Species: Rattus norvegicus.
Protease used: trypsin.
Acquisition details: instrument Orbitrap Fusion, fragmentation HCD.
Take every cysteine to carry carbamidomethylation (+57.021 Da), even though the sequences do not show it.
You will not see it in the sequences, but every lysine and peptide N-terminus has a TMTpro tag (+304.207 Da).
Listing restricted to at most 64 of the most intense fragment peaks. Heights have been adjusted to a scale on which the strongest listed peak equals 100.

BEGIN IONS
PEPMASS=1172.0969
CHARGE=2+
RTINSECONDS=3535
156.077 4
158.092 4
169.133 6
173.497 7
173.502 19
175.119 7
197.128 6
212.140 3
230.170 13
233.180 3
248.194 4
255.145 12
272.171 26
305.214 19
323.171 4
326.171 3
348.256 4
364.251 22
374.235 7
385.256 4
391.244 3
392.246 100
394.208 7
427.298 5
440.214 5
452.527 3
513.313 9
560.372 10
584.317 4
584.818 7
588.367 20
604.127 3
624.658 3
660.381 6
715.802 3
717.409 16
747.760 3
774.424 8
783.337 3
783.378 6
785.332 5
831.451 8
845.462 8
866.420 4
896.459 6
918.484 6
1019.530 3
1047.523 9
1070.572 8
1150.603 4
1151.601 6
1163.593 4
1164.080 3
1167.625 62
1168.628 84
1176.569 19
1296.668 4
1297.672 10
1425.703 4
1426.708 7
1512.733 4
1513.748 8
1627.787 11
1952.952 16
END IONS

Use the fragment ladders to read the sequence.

Neutral mass 2342.179 Da (precursor m/z 1172.0969, 2+).

y ladder as read from the C-terminus, with water plus a proton (19.018) as the base:
y1 175.119: +156.101 = R
y2 272.171: +97.052 = P
y3 385.256: +113.085 = L/I
y? 513.313: +128.057 = possibly Q, or A + G
y? 660.381: +147.068 = F
y? 774.424: +114.043 = N
y? 845.462: +71.038 = A
y? 1070.572: +225.110 = possibly P + Q
y? 1167.625: +97.053 = P
y? 1296.668: +129.043 = E
y? 1425.703: +129.035 = E
y? 1512.733: +87.030 = S
Step from the final y ion to the whole peptide (MH+): 830.45 = residues not identified by this step

b series from the N-terminal end, starting value H+ (1.007):
b1 392.246: +391.239 = S with the terminal +304.21
b3 588.367: +196.121 = possibly P + V
b4 717.409: +129.042 = E
b5 831.451: +114.042 = N
b6 918.484: +87.033 = S
b7 1047.523: +129.039 = E
b8 1176.569: +129.046 = E

The steps fix S{196.121}ENSEEP{225.110}ANF{128.057}LPR, where a mass stands for residues that they leave open. Leu and Ile weigh the same, so both are written L.

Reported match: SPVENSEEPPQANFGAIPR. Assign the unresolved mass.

196.121 Da is PV, whose residues add up to 196.121.
225.110 Da is PQ, whose residues add up to 225.111.
128.057 Da is GA, whose residues add up to 128.059.
Calculated mass 2342.183 Da; observed 2342.179 Da.

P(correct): 0.99
Fragment assignments:
y1-17 158.092
internal PV-28 169.133
y1 175.119
internal PV 197.128
y2-17 255.145
y2 272.171
intact tag 305.214
internal PPQ 323.171
internal PVE 326.171
a1 364.251
y3 385.256
b1 392.246
internal PPQA 394.208
internal PVEN 440.214
y5 513.313
a3 560.372
y11^2+ 584.317
b3 588.367
y6 660.381
b4 717.409
y7 774.424
b5 831.451
y8 845.462
b6 918.484
a7 1019.530
b7 1047.523
y10 1070.572
y11-17 1150.603
precursor-17^2+ 1163.593
y11 1167.625
y11 isotope 1168.628
b8 1176.569
y12 1296.668
y13 1425.703
y13 isotope 1426.708
y14 1512.733